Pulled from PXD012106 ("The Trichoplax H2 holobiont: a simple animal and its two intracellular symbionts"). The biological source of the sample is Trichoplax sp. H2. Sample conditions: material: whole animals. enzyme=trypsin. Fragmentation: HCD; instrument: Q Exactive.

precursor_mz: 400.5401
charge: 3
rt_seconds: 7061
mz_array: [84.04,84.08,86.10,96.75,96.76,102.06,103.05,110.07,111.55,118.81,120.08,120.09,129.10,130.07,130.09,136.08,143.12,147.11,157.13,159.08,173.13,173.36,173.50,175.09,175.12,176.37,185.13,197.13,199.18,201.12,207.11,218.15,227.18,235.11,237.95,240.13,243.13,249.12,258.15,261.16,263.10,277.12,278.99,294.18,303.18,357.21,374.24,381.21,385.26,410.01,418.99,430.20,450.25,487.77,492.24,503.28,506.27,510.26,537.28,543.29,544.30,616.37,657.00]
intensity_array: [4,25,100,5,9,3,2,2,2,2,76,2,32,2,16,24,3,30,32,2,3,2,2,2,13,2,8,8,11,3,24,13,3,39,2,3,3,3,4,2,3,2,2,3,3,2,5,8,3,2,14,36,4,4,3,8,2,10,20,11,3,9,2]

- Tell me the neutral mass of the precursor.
  1198.598 Da, the result of (m/z minus 1.00728) times 3.

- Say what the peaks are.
  84.04: immonium E-H2O, 84.08: immonium K-NH3, 86.10: immonium L/I, 102.06: immonium E, 120.08: immonium F, 129.10: y1-H2O+, 130.09: y1-NH3+, 136.08: immonium Y, 147.11: y1+, 201.12: y2-NH3+, 207.11: internal-YA-CO, 218.15: y2+, 235.11: internal-YA, 249.12: internal-FE-CO, 277.12: internal-FE, 381.21: y3+, 430.20: b4+, 492.24: y4-H2O+, 510.26: y4+, 543.29: b5+

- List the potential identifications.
  1) GRTDLFEYAK (confidence 0.99)

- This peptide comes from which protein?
  Argininosuccinate synthase (TRIADDRAFT_21771, B3RNC9, Trichoplax adhaerens), residues 157 to 166.

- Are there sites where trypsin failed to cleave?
  The missed-cleavage count is 1, with no cut after R2.

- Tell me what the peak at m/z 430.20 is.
  That's b4+ at m/z 430.20, in other words the first 4 residues (GRTD), charge 1+.

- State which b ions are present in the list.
  b4 and b5.